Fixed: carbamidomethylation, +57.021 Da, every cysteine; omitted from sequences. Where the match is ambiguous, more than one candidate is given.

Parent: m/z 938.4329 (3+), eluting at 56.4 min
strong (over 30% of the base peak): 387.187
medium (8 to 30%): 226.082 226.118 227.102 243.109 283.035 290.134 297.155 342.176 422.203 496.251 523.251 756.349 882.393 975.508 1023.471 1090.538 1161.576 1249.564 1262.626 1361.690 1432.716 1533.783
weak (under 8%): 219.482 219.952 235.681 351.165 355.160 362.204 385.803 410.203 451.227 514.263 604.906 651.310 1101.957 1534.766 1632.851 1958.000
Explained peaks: {"290.13": "y3 +PSS", "387.19": "y4 +P", "756.35": "y8", "227.10": "b2 +EP", "1023.47": "b11", "1249.56": "b13 +PE", "351.17": "b4-H2O", "422.20": "b5-H2O", "297.16": "PQA internal", "355.16": "QPE internal", "410.20": "PSPQ internal", "523.25": "PEPQA internal", "651.31": "PQAPEQ internal"}
First choice: EPAAASSPSPQPEPQAPEQASPGTNPPSS
P(correct): 60%
Competing matches: anything else - 40%

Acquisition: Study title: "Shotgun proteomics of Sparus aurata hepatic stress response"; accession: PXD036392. Organism: Sparus aurata. Recorded for this sample: material: liver; trial: hypoxia; time: 48 h. Proteins were subjected to digestion with trypsin. Data were collected on Q Exactive.